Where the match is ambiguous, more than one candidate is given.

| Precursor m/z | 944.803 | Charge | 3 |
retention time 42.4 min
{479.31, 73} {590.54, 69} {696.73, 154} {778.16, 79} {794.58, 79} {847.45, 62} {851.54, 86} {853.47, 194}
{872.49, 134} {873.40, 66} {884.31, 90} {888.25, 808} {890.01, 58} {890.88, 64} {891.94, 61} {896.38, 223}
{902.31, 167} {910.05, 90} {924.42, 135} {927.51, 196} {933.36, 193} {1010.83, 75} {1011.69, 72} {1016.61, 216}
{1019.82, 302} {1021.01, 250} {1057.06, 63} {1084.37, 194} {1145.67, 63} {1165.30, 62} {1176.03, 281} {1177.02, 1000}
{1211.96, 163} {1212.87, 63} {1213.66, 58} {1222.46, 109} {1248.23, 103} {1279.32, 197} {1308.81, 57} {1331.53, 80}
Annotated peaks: 590.54 y10^2 | 696.73 y12^2 | 778.16 y13^2 | 794.58 b6 | 851.54 y7 | 853.47 y21^3 | 884.31 b14^2 | 927.51 b15^2 | 1019.82 y17^2 | 1084.37 y18^2 | 1165.30 b19-H2O^2 | 1222.46 y20^2 | 1279.32 y21^2
Top candidate: FKLNYKPQ(deam)EEYPDLSKHNNHMAK, 0.55; FKLNYKPQEEYPDLSKHNNHMAK isolated at M+1, 0.15; FKLN(deam)YKPQEEYPDLSKHNNHMAK, 0.10; something unlisted, 0.20
Precursor neutral mass: 2831.387 Da

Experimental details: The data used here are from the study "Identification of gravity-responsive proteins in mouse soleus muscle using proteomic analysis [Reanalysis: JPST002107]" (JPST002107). Organism of origin: Mus musculus. The protease here was trypsin. Note that the data were acquired on LTQ Orbitrap Elite with CID fragmentation. Fragment masses are of low resolution, good to about 0.5 m/z.